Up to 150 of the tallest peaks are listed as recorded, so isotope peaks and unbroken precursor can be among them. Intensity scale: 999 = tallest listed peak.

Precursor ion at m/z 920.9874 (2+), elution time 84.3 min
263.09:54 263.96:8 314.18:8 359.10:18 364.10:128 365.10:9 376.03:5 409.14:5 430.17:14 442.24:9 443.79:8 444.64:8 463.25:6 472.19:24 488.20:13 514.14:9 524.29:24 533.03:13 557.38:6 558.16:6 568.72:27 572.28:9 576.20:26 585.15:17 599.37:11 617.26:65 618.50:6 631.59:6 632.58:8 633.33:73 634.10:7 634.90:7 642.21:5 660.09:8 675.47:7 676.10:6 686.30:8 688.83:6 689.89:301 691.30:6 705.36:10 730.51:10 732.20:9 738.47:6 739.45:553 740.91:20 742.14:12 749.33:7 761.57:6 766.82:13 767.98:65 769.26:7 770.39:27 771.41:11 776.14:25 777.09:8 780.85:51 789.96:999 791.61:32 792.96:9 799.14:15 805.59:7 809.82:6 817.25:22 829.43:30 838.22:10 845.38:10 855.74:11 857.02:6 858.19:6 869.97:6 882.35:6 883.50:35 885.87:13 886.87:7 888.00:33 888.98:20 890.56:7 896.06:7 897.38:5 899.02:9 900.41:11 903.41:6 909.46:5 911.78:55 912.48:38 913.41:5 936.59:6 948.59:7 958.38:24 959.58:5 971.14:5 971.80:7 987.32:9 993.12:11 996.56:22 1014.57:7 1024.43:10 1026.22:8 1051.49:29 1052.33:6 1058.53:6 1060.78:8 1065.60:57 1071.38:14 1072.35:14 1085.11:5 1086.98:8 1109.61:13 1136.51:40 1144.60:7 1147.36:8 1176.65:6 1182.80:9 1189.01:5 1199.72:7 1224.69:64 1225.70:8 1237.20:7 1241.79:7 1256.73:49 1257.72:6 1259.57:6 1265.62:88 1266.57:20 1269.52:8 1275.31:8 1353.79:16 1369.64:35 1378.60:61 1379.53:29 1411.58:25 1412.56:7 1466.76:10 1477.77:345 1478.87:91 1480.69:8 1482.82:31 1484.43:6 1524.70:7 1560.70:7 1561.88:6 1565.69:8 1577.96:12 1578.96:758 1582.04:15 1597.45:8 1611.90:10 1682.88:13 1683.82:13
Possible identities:
- [+229.1629]-SIAANMTFAEIVTPF: 0.99
Share of listed intensity explained: 33%
Bond coverage: 8 of 14
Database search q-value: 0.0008
From protein: DNA-directed RNA polymerase II subunit RPB1 (POLR2A, P24928)
Position in protein: 383-397
Termini: one end was not made by the enzyme
Order not shown by the fragments: S1-I2, A3-M6, T7-F8, P14-F15
What each peak is:
  263.09 y2
  364.10 y3
  365.10 y3 13C
  576.20 y5
  817.25 b6
  1065.60 b8
  1136.51 b9
  1265.62 b10
  1266.57 b10 13C
  1378.60 b11
  1379.53 b11 13C
  1411.58 y13
  1412.56 y13 13C
  1477.77 b12
  1478.87 b12 13C
  1578.96 b13

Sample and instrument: Taxonomy: Homo sapiens. Sample conditions: material: nuclear lysate; extract: streptavidin enrichment of biotin-tagged chromatin proteins. Proteins were subjected to digestion with trypsin. The fragmentation method was CID, and the measurements were made on LTQ Orbitrap. The fragment scans are low resolution (about ±0.5 m/z).